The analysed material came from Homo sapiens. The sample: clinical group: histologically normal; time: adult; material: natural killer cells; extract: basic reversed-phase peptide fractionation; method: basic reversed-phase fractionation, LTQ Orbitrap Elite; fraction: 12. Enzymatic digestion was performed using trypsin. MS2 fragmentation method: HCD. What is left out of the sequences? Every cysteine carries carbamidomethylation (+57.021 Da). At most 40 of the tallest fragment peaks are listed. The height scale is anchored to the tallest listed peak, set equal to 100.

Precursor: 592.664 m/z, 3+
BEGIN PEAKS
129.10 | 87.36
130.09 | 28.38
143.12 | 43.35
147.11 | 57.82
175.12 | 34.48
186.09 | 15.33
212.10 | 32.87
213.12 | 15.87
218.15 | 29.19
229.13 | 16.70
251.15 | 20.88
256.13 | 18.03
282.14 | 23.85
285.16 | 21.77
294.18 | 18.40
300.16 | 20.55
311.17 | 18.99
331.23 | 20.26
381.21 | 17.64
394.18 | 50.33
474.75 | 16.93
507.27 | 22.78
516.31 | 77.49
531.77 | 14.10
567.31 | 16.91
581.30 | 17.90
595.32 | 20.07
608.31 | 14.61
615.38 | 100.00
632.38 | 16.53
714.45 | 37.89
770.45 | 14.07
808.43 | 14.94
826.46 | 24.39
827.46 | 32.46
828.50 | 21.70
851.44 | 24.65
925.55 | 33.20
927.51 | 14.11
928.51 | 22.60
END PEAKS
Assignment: (carb)-GGVHLTKDPNVVGQLAK
Confidence in the match: 99%
PTMs: carbamylation on the N-terminus
Elemental formula: C77H130N24O24
Share of listed intensity explained: 70%
Backbone bonds with an ion: 11 of 16
From protein: Succinate--CoA ligase [GDP-forming] subunit beta, mitochondrial (SUCLG2, Q96I99)
Protein positions: 102-118
Measured neutral mass: 1774.970 Da
Residues the ladder does not order: G1-H4, K7-D8, G13-Q14
Peaks accounted for: 129.10 y1-H2O, 130.09 y1-NH3, 147.11 y1, 186.09 int(GQ), 212.10 int(PN), 218.15 y2, 229.13 a3, 251.15 int(HL), 285.16 int(VGQ), 311.17 int(PNV), 331.23 y3, 394.18 b4, 474.75 b9^2, 507.27 b5, 516.31 y5, 531.77 b10^2, 581.30 b11^2, 595.32 int(PNVVGQ), 608.31 b6, 615.38 y6, 714.45 y7, 828.50 y8, 851.44 b8, 925.55 y9